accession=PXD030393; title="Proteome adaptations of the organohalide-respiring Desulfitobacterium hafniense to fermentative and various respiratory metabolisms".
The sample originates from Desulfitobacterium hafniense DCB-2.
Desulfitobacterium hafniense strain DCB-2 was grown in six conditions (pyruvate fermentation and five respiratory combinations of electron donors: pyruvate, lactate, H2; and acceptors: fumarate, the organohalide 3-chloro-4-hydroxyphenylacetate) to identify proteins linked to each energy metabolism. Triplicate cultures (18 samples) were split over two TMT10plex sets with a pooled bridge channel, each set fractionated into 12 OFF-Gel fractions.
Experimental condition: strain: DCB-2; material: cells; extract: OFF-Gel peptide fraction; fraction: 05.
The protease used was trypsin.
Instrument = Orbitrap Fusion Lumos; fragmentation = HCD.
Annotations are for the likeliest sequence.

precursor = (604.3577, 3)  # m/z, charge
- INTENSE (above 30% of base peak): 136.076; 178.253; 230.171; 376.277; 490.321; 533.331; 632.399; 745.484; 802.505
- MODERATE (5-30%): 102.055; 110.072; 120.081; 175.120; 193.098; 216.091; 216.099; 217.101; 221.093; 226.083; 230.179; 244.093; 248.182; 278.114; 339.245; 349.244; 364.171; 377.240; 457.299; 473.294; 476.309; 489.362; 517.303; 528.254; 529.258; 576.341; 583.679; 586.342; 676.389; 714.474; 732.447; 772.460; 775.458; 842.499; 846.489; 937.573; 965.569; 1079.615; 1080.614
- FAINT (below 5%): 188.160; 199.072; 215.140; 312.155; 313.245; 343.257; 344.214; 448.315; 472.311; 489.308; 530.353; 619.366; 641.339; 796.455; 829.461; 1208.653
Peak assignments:
m/z 376.277: y1
m/z 490.321: y2
m/z 732.447: y4
m/z 846.489: y5
m/z 377.240: b1
m/z 476.309: b2
m/z 533.331: b3
m/z 632.399: b4
m/z 745.484: b5
m/z 802.505: b6
m/z 965.569: b7
m/z 1079.615: b8
m/z 1208.653: b9
m/z 472.311: y2-H2O
m/z 473.294: y2-NH3
m/z 829.461: y5-NH3
m/z 349.244: a1
m/z 448.315: a2
m/z 937.573: a7
m/z 193.098: internal GY-CO
m/z 216.099: internal NE-CO
m/z 221.093: internal GY
m/z 226.083: internal NE-H2O
m/z 244.093: internal NE
m/z 278.114: internal YN
m/z 102.055: immonium E
m/z 120.081: immonium F
m/z 136.076: immonium Y
m/z 230.171: whole tag
Interpretation: (+229.16)-FVGVLGYNEINK(+229.16)
Confidence in the match: 99%
Close rivals: none close
Modifications: a TMT 6/10/11-plex tag on the N-terminus and a TMT 6/10/11-plex tag on K12; Molecular formula: C79[13C]8H137N17[15N]2O22; Matched intensity: 72%; Bonds covered: 11 of 11; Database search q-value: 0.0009; From protein: Methyl-accepting chemotaxis sensory transducer with Cache sensor (Dhaf_1328, B8G266); Position in protein: 261-272; Organism: Desulfitobacterium hafniense; Precursor neutral mass: 1810.051 Da; Residues the ladder does not order: none